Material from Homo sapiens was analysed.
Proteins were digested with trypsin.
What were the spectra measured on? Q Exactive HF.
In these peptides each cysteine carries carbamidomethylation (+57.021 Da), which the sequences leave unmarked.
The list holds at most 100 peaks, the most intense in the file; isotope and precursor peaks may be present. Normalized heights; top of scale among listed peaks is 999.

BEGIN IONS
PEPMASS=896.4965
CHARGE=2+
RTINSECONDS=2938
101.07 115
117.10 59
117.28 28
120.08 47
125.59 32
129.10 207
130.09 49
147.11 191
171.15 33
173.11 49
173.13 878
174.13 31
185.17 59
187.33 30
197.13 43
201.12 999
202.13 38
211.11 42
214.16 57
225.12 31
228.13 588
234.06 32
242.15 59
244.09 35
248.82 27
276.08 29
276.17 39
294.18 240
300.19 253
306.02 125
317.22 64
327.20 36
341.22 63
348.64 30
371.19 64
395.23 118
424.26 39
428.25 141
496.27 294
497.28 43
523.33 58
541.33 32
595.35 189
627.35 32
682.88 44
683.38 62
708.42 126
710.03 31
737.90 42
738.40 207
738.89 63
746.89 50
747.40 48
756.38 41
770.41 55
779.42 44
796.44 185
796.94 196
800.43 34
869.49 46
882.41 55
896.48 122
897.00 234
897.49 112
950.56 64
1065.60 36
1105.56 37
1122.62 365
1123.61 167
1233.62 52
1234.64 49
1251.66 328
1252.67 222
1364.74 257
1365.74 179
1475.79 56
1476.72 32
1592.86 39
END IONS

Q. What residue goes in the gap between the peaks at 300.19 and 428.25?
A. With a residue mass of 128.06, glutamine (Q) matches the gap of 128.06.

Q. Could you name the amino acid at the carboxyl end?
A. Lysine, symbol K.

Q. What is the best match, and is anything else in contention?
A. TVVQLEGDNKLVTTFK
Confidence: 99%
Lower-ranked matches: -

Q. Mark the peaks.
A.
- 147.11: y1
- 294.18: y2
- 395.23: y3
- 496.27: y4
- 595.35: y5
- 708.42: y6
- 950.56: y8
- 1065.60: y9
- 1122.62: y10
- 1251.66: y11
- 1364.74: y12
- 682.88: y12++
- 796.44: y14++
- 201.12: b2
- 300.19: b3
- 428.25: b4
- 541.33: b5
- 129.10: y1-H2O
- 130.09: y1-NH3
- 276.17: y2-H2O
- 1475.79: y13-NH3
- 737.90: y13-H2O++
- 738.40: y13-NH3++
- 523.33: b5-H2O
- 173.13: a2
- 214.16: internal-QL-CO
- 228.13: internal-VQ
- 242.15: internal-QL
- 327.20: internal-VVQ
- 341.22: internal-VQL
- 371.19: internal-QLE
- 101.07: Q immonium
- 120.08: F immonium
- 174.13: a2 iso1
- 202.13: b2 iso1
- 683.38: y12++ iso1
- 796.94: y14++ iso1
- 1252.67: y11 iso1

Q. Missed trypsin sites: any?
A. 1; cleavage was missed after K10.